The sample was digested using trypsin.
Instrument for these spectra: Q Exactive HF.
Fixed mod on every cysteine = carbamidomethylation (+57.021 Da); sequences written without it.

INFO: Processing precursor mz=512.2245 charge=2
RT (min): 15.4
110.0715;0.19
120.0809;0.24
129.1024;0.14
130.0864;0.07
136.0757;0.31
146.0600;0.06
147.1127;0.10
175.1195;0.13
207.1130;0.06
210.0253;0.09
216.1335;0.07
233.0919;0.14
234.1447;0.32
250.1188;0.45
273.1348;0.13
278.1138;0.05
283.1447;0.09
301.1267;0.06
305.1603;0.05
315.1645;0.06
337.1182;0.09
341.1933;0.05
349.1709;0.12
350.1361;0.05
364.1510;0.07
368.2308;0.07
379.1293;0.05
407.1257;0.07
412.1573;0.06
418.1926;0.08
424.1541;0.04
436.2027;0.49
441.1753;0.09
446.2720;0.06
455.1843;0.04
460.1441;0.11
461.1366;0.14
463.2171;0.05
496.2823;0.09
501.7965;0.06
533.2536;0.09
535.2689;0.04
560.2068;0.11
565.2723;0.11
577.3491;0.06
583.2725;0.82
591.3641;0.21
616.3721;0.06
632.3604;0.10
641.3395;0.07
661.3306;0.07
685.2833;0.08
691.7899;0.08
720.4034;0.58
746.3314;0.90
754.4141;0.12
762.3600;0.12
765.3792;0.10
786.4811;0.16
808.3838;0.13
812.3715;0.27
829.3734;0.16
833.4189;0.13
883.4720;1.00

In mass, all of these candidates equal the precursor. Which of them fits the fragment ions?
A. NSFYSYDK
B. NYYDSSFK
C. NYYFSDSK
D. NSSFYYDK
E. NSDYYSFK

The answer is C.

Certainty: 99%
Annotated peaks: immonium F (120.0809), y1-H2O (129.1024), y1-NH3 (130.0864), immonium Y (136.0757), y1 (147.1127), y2-H2O (216.1335), y2 (234.1447), a2 (250.1188), b2 (278.1138), y3 (349.1709), internal FSD (350.1361), y4-H2O (418.1926), b3-NH3 (424.1541), y4 (436.2027), b3 (441.1753), y5 (583.2725), y6 (746.3314)